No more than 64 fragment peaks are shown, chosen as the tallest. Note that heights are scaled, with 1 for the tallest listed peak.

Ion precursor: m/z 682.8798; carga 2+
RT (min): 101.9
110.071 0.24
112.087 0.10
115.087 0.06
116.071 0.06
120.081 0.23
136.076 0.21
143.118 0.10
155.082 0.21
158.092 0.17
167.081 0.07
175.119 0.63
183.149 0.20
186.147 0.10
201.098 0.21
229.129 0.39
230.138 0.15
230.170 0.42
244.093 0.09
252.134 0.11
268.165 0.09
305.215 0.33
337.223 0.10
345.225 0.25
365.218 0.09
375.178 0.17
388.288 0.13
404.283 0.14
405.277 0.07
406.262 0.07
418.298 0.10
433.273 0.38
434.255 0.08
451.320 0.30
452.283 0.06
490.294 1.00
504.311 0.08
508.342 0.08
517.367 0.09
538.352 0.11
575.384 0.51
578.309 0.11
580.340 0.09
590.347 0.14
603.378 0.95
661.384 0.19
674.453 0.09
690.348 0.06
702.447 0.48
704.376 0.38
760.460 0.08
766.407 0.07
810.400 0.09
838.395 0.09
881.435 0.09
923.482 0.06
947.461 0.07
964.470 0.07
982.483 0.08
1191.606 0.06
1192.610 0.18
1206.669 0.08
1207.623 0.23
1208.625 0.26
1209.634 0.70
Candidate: [TMTpro]-IQDVMEGLR
ID confidence: good
Error: -0.3 ppm
Cleavages seen: 5 of 8
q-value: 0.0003
Protein: Pleckstrin homology domain-containing family A member 6 (PLEKHA6, Q9Y2H5)
Position in protein: 655-663
Species: Homo sapiens
Observed mass: 1363.745 Da
Fragment matches: y1 = 175.119 | y3 = 345.225 | y6 = 704.376 | y8 = 947.461 | b1 = 418.298 | b3 = 661.384 | b4 = 760.460 | y1-NH3 = 158.092 | immonium R-NH3 = 112.087 | whole tag = 305.215

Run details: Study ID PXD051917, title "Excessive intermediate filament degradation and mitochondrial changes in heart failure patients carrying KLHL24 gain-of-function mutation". The sample is from Homo sapiens. For digestion, trypsin was used. Spectra from Orbitrap Exploris 480, fragmentation method HCD.